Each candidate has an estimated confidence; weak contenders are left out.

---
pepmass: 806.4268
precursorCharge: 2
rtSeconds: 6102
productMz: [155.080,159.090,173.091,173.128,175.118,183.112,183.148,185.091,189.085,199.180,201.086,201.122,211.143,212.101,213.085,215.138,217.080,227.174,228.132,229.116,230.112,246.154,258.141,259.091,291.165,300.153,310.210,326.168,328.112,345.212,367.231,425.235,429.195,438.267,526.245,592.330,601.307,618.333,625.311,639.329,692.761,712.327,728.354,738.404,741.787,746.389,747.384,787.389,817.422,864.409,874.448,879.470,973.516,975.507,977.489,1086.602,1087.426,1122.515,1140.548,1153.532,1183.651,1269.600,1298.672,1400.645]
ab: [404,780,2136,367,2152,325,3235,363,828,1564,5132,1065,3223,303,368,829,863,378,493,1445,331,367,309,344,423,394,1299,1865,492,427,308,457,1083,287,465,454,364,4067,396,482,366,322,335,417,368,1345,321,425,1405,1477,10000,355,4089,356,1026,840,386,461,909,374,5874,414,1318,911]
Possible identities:
* AEIDPLVGAQPFQAR: very strong
Modified residues: none; Elemental formula: C72H114N20O22; Calculated mass: 1610.8417 Da; Mass error: -1.6 ppm; Share of listed intensity explained: 77%; Cleavages seen: 11 of 14; Order not fixed by the main ion series: A1-E2, P11-Q13
What each peak is: [(173.091, "a2"), (175.118, "y1"), (183.148, "PL-28 internal"), (185.091, "DP-28 internal"), (201.086, "b2"), (201.122, "ID-28 internal"), (211.143, "PL internal"), (213.085, "DP internal"), (228.132, "VGA internal"), (229.116, "ID internal"), (246.154, "y2"), (310.210, "PLV internal"), (326.168, "IDP internal"), (367.231, "PLVG internal"), (425.235, "DPLV internal"), (429.195, "b4"), (438.267, "PLVGA internal"), (526.245, "b5"), (592.330, "y11(2+)"), (601.307, "y5-17"), (618.333, "y5"), (639.329, "b6"), (738.404, "b7"), (746.389, "y6"), (817.422, "y7"), (874.448, "y8"), (973.516, "y9"), (977.489, "b10-17"), (1086.602, "y10"), (1183.651, "y11"), (1298.672, "y12")]

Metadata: Digestion enzyme: trypsin. Data acquired on Q Exactive.